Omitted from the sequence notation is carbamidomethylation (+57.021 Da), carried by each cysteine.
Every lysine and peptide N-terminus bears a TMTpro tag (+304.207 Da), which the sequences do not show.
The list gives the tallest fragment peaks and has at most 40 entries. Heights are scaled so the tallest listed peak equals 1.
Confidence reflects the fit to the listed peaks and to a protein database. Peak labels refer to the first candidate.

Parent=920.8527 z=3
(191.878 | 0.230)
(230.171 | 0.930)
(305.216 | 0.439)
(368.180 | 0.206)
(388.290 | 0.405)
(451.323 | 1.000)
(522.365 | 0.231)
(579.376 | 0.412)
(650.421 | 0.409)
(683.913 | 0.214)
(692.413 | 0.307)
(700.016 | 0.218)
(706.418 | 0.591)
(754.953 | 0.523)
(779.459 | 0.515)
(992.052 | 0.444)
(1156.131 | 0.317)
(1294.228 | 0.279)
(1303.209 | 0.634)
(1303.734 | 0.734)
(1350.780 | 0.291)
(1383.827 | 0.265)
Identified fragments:
305.216 cleaved tag
451.323 y1+
579.376 y2+
650.421 y3+
706.418 b6++
754.953 b7++
779.459 y4+
Proposed peptide: RKPEYEPIGSTDEAQK
Confidence: 90%
Chemical formula: C103[13C]21H201N25[15N]6O38
Calculated mass: 2759.5275 Da
Precursor error: +3.2 ppm
Share of listed intensity explained: 41%
Cleavages seen: 6 of 15
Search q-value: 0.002
Species: Mus musculus
Observed mass: 2759.536 Da

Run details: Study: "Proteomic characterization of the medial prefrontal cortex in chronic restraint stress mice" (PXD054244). Sample source (organism): Mus musculus. The sample: material: medial prefrontal cortex. Cleavage enzyme: trypsin. Data acquired on Orbitrap Fusion Lumos.